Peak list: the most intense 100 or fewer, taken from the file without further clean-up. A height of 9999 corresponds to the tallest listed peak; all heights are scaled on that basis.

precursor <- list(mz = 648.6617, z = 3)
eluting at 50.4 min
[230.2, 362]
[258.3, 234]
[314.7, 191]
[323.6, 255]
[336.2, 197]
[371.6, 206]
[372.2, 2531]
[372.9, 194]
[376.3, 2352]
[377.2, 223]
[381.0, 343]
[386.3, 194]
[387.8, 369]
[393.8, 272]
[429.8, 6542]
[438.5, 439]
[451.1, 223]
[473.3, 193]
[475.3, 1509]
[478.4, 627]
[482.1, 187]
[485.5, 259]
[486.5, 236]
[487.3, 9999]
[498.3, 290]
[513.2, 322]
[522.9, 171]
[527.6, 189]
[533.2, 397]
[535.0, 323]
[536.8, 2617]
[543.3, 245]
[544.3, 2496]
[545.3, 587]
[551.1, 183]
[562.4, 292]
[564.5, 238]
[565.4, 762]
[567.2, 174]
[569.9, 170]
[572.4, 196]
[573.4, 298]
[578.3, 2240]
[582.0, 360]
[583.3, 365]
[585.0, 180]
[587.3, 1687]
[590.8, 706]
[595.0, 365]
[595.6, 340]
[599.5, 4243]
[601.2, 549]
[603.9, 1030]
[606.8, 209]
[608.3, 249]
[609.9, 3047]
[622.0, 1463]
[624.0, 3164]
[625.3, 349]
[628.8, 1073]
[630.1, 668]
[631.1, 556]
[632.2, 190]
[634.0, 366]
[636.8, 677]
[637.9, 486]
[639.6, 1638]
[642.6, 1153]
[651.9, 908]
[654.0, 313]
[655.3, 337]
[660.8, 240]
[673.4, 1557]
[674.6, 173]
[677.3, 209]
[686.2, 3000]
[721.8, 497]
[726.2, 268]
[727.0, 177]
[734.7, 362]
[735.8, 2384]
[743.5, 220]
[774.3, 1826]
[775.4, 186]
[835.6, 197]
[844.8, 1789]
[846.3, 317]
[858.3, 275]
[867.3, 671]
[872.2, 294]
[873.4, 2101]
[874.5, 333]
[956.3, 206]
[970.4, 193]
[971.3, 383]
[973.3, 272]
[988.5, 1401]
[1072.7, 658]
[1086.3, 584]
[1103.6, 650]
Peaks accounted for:
- 376.3: y1 +K[TMT6plex]
- 475.3: y2 +V
- 642.6: y3 +S[Phospho]
- 743.5: b4
- 372.2: b4++
- 429.8: b5++ +D
- 1072.7: b7 +DV
- 536.8: b7++
- 587.3: b8++ +T
- 651.9: b9++ +E
- 673.4: y4-H3PO4
- 774.3: y5-H3PO4
- 988.5: y7-H3PO4
- 1103.6: y8-H3PO4
- 609.9: y9-H3PO4++
- 578.3: b8-H2O++
- 686.2: b10-H3PO4++
- 487.3: b6++ or a2
- 735.8: b10++ or b11-H3PO4++
- 377.2: y1 isotope
- 775.4: y5-H3PO4 isotope
ID: [TMT6plex]-RELDDDVTES[Phospho]VK[TMT6plex] (prob. 98%)
Chemical formula: C73[13C]8H137N18[15N]2O32P; Monoisotopic mass: 1942.9654 Da; Order taken from the database: R1-D4, D6-V7

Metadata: This one is from Homo sapiens. Conditions of this sample: strain: HEK293T; material: cells; extract: phosphopeptide enrichment (Fe-NTA); fraction: 1. Enzymatic digestion was performed using trypsin. Instrument used: Orbitrap Fusion Lumos. Fragmentation used: CID. Fragments were measured at unit resolution, so match them within 0.5 m/z.